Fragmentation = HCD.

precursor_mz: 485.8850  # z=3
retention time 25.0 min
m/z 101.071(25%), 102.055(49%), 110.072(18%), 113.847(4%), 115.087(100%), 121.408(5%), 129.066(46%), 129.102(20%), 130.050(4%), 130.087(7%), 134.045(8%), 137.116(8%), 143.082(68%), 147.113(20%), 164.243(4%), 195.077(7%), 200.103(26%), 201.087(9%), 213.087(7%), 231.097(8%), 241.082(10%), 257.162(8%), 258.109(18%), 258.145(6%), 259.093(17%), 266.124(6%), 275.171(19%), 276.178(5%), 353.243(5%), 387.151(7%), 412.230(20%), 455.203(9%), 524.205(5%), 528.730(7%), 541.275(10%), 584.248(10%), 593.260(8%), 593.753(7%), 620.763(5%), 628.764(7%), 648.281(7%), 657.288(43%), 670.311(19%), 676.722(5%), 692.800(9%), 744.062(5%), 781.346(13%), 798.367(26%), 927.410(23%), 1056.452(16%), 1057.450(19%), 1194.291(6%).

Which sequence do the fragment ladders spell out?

The neutral mass of the precursor (m/z 485.8850, 3+) is 1454.633 Da.

y ladder, starting at 19.018 for water plus a proton, read from the C-terminus:
y1 147.113: +128.095 = K
y2 275.171: +128.058 = Q
y3 412.230: +137.059 = H
y4 541.275: +129.045 = E
y5 670.311: +129.036 = E
y6 798.367: +128.056 = Q
y7 927.410: +129.043 = E
y8 1056.452: +129.042 = E
Interval from the last y ion to the full peptide (MH+): 399.19 = a gap of unknown composition

Here is the b series, read from the N-terminus and starting from a proton (1.007):
b2 143.082: +142.075 = maybe A + A
b3 200.103: +57.021 = G

Between the cleavages of b 200.103 and y 1056.452, by the precursor mass: 200.09 = a gap (could be A + E, in either order)

From these steps alone: <142.075>G<200.09>EEQEEHQK.

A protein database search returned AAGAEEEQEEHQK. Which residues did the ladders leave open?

- AA: calculated 142.074, observed 142.075
- AE: calculated 200.080, observed 200.09
Total: 1454.627 Da calculated, 1454.633 Da from the precursor.

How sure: firm
Fragment annotation: a2+ = 115.087; b2+ = 143.082; imm. E = 102.055; int(AG) = 129.066; y11++ = 657.288; b3+ = 200.103; y6+ = 798.367; imm. Q = 101.071; y7+ = 927.410; y1-H2O+ = 129.102; y3+ = 412.230; y1+ = 147.113; y8+ M+1 = 1057.450; y2+ = 275.171; y5+ = 670.311; int(EQ) = 258.109; imm. H = 110.072; int(EE) = 259.093; y8+ = 1056.452; y6-NH3+ = 781.346; y4+ = 541.275; y9-H2O++ = 584.248; int(EE-H2O) = 241.082; y7-H2O++ = 455.203; y12++ = 692.800; int(AE) = 201.087; y2-H2O+ = 257.162; y9++ = 593.260; int(EE-CO) = 231.097; y10++ = 628.764; y11-H2O++ = 648.281; y1-NH3+ = 130.087; y8++ = 528.730; int(EEQ) = 387.151; y2-NH3+ = 258.145; int(HQ) = 266.124; int(QEEH) = 524.205